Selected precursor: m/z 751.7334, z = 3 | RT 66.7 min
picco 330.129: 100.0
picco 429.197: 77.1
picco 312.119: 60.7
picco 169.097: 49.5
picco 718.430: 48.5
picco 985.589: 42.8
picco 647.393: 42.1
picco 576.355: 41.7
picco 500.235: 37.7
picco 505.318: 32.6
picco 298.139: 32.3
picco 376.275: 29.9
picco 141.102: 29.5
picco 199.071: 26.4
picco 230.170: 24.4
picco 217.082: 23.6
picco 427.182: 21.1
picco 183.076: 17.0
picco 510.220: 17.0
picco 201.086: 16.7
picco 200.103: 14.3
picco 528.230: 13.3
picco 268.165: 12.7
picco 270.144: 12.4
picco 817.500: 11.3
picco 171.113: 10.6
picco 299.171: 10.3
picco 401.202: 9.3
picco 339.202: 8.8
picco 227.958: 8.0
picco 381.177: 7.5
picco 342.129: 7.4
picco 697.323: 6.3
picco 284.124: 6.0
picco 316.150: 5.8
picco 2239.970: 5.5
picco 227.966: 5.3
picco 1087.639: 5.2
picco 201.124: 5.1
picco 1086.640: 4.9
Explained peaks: 376.28 [y1], 505.32 [y2], 576.36 [y3], 647.39 [y4], 718.43 [y5], 817.50 [y6], 985.59 [y8], 1086.64 [y9], 201.09 [b2], 330.13 [b3], 429.20 [b4], 500.24 [b5], 183.08 [b2-H2O], 312.12 [b3-H2O], 401.20 [a4], 141.10 [internal-PA-CO], 169.10 [internal-PA], 171.11 [internal-VA], 199.07 [internal-SE-H2O], 200.10 [internal-AQ], 217.08 [internal-SE], 268.17 [internal-PAV], 270.14 [internal-TPA], 298.14 [internal-PAE], 299.17 [internal-VAQ], 316.15 [internal-SEV], 339.20 [internal-QIP], 427.18 [internal-PAEE], 528.23 [internal-PAEET], 230.17 [intact tag], 1087.64 [y9 iso1]
Proposed sequence: (ac)-ASEVAQIPAEETPAVAAAEK(tmt) [firm]
PTMs: acetylation on the N-terminus and a TMT 6/10/11-plex tag on K20; Molecular formula: C95[13C]4H162N23[15N]O35; Calculated monoisotopic mass: 2252.1739 Da; Error: +2.0 ppm; Backbone bonds with an ion: 12 of 19; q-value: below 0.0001; Protein match: Failed axon connections (fax, Q95RI5); Organism: Drosophila melanogaster; Precursor neutral mass: 2252.178 Da; Order not fixed by the main ion series: A1-S2, Q6-E11, P13-A14

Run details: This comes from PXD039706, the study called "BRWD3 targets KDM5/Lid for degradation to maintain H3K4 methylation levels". The sample was prepared from Drosophila melanogaster. 18-24 h embryos lysed in NP40 buffer; anti-HA magnetic bead IP; methanol/chloroform precipitation, trypsin digestion, TMT10plex labelling, pooled; MudPIT (C18/SCX) nanoLC-MS/MS with data-dependent HCD on Orbitrap. Recorded for this sample: material: embryos; time: 18-24 h after egg laying; extract: anti-HA immunoprecipitation; mixed conditions: BRWD3-HA IP and Oregon-R control IP, 3 replicates each. Digestion enzyme: trypsin. Instrument = Orbitrap Fusion; fragmentation = HCD.